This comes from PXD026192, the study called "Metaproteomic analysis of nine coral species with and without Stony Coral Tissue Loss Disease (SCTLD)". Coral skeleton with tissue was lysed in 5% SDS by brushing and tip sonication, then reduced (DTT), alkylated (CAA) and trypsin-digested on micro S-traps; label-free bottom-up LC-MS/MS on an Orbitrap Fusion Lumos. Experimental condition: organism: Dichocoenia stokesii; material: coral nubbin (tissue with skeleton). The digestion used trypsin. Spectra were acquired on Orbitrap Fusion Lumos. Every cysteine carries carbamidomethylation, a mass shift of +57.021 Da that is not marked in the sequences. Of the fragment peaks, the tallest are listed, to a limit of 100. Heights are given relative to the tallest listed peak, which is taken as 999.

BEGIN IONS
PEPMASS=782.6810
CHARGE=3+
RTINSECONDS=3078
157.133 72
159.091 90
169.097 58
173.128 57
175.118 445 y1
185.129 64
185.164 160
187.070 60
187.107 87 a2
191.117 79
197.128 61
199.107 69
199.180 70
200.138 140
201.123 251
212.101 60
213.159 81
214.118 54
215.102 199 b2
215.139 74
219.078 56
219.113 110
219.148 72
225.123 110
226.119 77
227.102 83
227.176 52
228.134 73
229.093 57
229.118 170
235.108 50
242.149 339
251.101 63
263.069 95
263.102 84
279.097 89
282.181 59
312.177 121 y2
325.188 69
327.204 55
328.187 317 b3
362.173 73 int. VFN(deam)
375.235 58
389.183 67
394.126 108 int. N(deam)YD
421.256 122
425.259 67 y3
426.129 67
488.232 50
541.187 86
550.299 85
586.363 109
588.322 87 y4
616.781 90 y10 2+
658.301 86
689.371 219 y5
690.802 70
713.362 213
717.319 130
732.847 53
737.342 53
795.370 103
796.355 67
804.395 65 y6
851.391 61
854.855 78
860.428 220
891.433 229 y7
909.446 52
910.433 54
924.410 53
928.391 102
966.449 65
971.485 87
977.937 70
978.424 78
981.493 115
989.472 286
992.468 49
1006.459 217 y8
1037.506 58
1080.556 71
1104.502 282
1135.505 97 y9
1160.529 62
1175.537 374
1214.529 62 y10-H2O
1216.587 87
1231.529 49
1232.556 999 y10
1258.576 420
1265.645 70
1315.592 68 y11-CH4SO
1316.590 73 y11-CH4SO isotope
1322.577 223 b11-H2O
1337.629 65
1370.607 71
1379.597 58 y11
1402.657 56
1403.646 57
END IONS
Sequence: VN(deam)IVFN(deam)YDM(ox)PEDSDTYLHR (0.90); else VN(deam)IVFNYDM(ox)PEDSDTYLHR picked at isotope +1 (0.10)
Formula: C103H148N24O37S | Calculated mass: 2345.0158 Da | Precursor mass error: +2.3 ppm | Backbone bonds with an ion: 13 of 18 | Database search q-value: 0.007 | Observed mass: 2345.021 Da | Order not fixed by the main ion series: V1-N2, V4-D8